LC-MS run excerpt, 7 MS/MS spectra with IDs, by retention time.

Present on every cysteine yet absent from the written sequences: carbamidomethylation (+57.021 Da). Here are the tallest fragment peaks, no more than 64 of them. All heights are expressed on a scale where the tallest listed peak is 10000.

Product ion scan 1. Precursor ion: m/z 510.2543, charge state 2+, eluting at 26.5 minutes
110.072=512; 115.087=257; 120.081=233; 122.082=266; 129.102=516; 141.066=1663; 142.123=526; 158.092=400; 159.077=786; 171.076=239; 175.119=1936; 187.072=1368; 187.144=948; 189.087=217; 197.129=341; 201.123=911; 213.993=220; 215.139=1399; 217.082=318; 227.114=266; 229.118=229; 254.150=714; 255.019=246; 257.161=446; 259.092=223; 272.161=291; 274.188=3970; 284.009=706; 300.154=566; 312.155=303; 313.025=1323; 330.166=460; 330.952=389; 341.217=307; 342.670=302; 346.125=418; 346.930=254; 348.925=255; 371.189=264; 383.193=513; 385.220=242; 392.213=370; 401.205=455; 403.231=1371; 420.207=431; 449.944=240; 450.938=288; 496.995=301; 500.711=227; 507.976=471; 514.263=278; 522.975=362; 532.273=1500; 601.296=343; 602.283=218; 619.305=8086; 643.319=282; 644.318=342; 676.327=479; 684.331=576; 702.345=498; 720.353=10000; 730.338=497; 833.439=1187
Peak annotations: 175.119 = y1 +R | 274.188 = y2 +V | 403.231 = y3 +E | 532.273 = y4 +E | 619.305 = y5 +S | 720.353 = y6 +T | 833.439 = y7 +I | 187.072 = b2 +AD | 300.154 = b3 +I | 401.205 = b4 +T | 158.092 = y1-NH3 | 257.161 = y2-NH3 | 385.220 = y3-H2O | 514.263 = y4-H2O | 601.296 = y5-H2O | 602.283 = y5-NH3 | 702.345 = y6-H2O | 383.193 = b4-H2O | 159.077 = a2 | 272.161 = a3 | 171.076 = internal TS-H2O | 187.144 = internal IT-CO | 189.087 = internal TS | 197.129 = internal IT-H2O | 201.123 = internal DI-CO | 215.139 = internal IT | 217.082 = internal SE | 229.118 = internal DI | 259.092 = internal EE | 312.155 = internal DIT-H2O | 330.166 = internal DIT | 346.125 = internal SEE
Best hit: ADITSEEVR [very strong]
Bond coverage: 7 of 8

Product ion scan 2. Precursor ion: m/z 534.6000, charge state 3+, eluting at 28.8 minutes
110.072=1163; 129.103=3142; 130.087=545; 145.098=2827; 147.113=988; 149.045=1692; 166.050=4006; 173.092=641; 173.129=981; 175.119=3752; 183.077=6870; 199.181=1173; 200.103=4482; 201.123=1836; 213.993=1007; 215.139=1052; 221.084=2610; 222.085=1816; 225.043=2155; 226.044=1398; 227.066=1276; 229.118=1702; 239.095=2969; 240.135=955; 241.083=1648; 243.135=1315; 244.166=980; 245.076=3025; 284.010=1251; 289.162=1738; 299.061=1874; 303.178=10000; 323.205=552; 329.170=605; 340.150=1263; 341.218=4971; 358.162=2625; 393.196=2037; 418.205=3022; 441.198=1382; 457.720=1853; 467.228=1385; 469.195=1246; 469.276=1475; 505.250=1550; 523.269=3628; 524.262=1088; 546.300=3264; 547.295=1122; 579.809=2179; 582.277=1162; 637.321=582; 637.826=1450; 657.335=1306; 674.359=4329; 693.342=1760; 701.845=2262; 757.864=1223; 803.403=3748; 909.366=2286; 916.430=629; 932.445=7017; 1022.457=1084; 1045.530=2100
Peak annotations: 175.119 = y1 +R | 303.178 = y3 +GA | 418.205 = y4 +D | 546.300 = y5 +K | 674.359 = y6 +Q | 803.403 = y7 +E | 932.445 = y8 +E | 1045.530 = y9 +L | 523.269 = y9^2 | 579.809 = y10^2 +L | 637.321 = y11^2 +D | 701.845 = y12^2 +E | 200.103 = b2 +AQ | 657.335 = y6-NH3 | 329.170 = y6-NH3^2 | 393.196 = y7-H2O^2 | 457.720 = y8-H2O^2 | 183.077 = b2-NH3 | 201.123 = internal DL-CO | 215.139 = internal LE-CO | 227.066 = internal ED-H2O | 229.118 = internal DL | 243.135 = internal LE | 245.076 = internal ED | 340.150 = internal EDL-H2O | 358.162 = internal EDL
Best hit: AQEDLLEEQKDGAR [very strong]
Bond coverage: 11 of 13

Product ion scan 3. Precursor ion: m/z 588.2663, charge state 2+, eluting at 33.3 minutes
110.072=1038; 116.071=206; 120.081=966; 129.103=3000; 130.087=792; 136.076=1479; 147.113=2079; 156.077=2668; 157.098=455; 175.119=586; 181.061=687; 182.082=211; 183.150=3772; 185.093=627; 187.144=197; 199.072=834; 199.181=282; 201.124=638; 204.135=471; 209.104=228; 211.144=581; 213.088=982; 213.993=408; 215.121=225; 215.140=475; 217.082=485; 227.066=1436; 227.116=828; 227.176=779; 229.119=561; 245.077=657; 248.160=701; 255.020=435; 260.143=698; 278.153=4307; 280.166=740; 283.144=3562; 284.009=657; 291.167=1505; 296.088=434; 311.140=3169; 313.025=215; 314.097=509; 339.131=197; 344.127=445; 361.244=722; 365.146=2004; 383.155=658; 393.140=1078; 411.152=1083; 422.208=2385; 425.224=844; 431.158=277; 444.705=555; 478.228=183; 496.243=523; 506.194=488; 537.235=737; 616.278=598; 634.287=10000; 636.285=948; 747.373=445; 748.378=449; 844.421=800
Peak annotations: 147.113 = y1 +K | 204.135 = y2 +G | 291.167 = y3 +S | 422.208 = y4 +M | 537.235 = y5 +D | 634.287 = y6 +P | 747.373 = y7 +I | 844.421 = y8 +P | 245.077 = b2 +ED | 129.103 = y1-H2O | 130.087 = y1-NH3 | 616.278 = y6-H2O | 227.066 = b2-H2O | 314.097 = b3-H2O | 411.152 = b4-H2O | 217.082 = a2 | 344.127 = internal PDM | 431.158 = internal PDMS
Best hit: EDSPIPDMSGK [very strong]
Bond coverage: 9 of 10

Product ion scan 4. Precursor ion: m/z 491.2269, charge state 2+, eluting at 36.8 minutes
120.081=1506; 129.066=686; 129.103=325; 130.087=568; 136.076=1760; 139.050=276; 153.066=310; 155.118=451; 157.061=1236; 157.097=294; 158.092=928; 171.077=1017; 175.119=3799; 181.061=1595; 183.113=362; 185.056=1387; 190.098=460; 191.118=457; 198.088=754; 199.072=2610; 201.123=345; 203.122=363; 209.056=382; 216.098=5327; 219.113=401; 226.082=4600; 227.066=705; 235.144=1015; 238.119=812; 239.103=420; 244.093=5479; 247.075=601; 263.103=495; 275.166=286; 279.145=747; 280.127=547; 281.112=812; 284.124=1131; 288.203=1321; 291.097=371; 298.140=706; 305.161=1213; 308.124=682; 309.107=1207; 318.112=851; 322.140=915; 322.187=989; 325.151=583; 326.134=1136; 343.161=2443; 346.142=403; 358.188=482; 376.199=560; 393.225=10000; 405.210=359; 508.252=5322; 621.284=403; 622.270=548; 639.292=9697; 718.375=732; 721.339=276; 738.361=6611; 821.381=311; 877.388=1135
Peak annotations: 175.119 = y1 +R | 322.187 = y2 +F | 393.225 = y3 +A | 508.252 = y4 +D | 639.292 = y5 +M | 738.361 = y6 +V | 244.093 = b2 +NE | 343.161 = b3 +V | 158.092 = y1-NH3 | 305.161 = y2-NH3 | 376.199 = y3-NH3 | 621.284 = y5-H2O | 622.270 = y5-NH3 | 721.339 = y6-NH3 | 226.082 = b2-H2O | 227.066 = b2-NH3 | 325.151 = b3-H2O | 326.134 = b3-NH3 | 216.098 = a2 | 191.118 = internal AF-CO | 219.113 = internal AF | 247.075 = internal MD | 318.112 = internal MDA | 346.142 = internal VMD | 120.081 = immonium F
Best hit: NEVMDAFR [very strong]
Bond coverage: 6 of 7

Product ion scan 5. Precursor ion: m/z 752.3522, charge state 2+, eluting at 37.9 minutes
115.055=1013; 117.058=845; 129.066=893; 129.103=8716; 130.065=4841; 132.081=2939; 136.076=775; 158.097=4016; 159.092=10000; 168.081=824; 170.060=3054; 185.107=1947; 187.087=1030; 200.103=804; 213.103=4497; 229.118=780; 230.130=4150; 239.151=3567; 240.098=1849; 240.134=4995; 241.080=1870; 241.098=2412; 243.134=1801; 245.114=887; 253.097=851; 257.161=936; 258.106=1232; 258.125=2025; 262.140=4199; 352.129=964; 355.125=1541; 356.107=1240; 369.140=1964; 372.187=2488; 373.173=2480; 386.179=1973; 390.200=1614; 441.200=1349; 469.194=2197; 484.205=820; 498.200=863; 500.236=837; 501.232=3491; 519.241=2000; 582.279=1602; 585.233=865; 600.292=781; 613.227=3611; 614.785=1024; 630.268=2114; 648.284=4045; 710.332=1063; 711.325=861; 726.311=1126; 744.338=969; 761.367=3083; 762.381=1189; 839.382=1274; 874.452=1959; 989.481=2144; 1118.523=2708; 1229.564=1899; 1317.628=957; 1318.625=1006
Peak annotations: 262.140 = y2 +KD | 390.200 = y3 +Q | 519.241 = y4 +E | 648.284 = y5 +E | 761.367 = y6 +L | 874.452 = y7 +L | 989.481 = y8 +D | 1118.523 = y9 +E | 1317.628 = y11 +AQ | 258.125 = b2 +WA | 386.179 = b3 +Q | 245.114 = y2-NH3 | 372.187 = y3-H2O | 373.173 = y3-NH3 | 501.232 = y4-H2O | 630.268 = y5-H2O | 744.338 = y6-NH3 | 1229.564 = y10-NH3 | 614.785 = y10-H2O^2 | 498.200 = b4-NH3 | 613.227 = b5-NH3 | 726.311 = b6-NH3 | 230.130 = a2 | 200.103 = internal AQ | 229.118 = internal DL | 243.134 = internal LE | 257.161 = internal QK | 500.236 = internal LEEQ | 159.092 = immonium W | 1318.625 = y11 13C
Best hit: WAQEDLLEEQKD [very strong]
Bond coverage: 10 of 11

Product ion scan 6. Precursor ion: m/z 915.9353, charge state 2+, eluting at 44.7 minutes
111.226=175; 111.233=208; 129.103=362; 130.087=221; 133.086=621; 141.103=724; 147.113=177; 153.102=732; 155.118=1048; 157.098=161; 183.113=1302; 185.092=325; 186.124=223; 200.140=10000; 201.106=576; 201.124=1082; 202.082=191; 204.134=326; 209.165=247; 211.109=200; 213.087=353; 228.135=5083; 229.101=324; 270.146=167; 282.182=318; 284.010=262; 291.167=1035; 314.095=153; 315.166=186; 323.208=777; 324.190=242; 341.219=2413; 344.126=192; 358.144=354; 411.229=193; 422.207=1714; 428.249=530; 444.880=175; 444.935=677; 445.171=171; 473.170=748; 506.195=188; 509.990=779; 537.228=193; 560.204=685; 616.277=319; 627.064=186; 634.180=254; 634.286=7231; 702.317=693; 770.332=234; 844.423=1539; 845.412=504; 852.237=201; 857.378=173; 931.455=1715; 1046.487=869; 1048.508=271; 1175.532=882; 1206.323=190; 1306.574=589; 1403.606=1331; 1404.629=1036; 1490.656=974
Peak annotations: 147.113 = y1 +K | 204.134 = y2 +G | 291.167 = y3 +S | 422.207 = y4 +M | 537.228 = y5 +D | 634.286 = y6 +P | 844.423 = y8 +PI | 931.455 = y9 +S | 1046.487 = y10 +D | 1175.532 = y11 +E | 1306.574 = y12 +M | 1403.606 = y13 +P | 702.317 = y13^2 | 1490.656 = y14 +S | 228.135 = b2 +NI | 341.219 = b3 +I | 428.249 = b4 +S | 129.103 = y1-H2O | 130.087 = y1-NH3 | 186.124 = y2-H2O | 616.277 = y6-H2O | 211.109 = b2-NH3 | 323.208 = b3-H2O | 324.190 = b3-NH3 | 411.229 = b4-NH3 | 200.140 = a2 | 157.098 = internal SP-CO | 183.113 = internal IS-H2O | 185.092 = internal SP | 201.106 = internal PM-CO | 201.124 = internal IS | 213.087 = internal PD | 229.101 = internal PM | 344.126 = internal PDM | 358.144 = internal PME | 473.170 = internal PMED | 560.204 = internal PMEDS
Best hit: NIISPMEDSPIPDMSGK [very strong]
Bond coverage: 14 of 16

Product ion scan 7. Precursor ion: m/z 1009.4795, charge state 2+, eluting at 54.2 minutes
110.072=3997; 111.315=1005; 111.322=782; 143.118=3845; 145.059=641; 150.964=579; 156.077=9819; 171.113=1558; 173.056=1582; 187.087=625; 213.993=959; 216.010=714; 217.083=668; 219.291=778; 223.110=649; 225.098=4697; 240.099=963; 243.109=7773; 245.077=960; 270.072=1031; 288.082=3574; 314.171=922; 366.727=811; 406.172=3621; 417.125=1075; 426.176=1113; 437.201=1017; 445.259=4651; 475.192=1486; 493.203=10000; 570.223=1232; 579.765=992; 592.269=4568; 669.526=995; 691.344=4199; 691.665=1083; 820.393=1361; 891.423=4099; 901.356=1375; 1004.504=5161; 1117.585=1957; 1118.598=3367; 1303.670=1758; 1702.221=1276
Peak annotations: 156.077 = y1 +H | 243.109 = y2 +S | 406.172 = y3 +Y | 493.203 = y4 +S | 592.269 = y5 +V | 691.344 = y6 +V | 820.393 = y7 +E | 891.423 = y8 +A | 1004.504 = y9 +L | 1117.585 = y10 +I | 1303.670 = y11 +W | 171.113 = b2 +AV | 901.356 = b8 | 225.098 = y2-H2O | 475.192 = y4-H2O | 143.118 = a2 | 145.059 = internal DG-CO | 173.056 = internal DG | 217.083 = internal DE-CO | 245.077 = internal DE | 288.082 = internal DGD | 314.171 = internal LAE | 417.125 = internal DGDE | 437.201 = internal VSYS | 110.072 = immonium H
Best hit: AVDGDEQWILAEVVSYSH [very strong]
Bond coverage: 12 of 17

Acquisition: Sampled organism(s): Homo sapiens. Note that fragmentation was by HCD.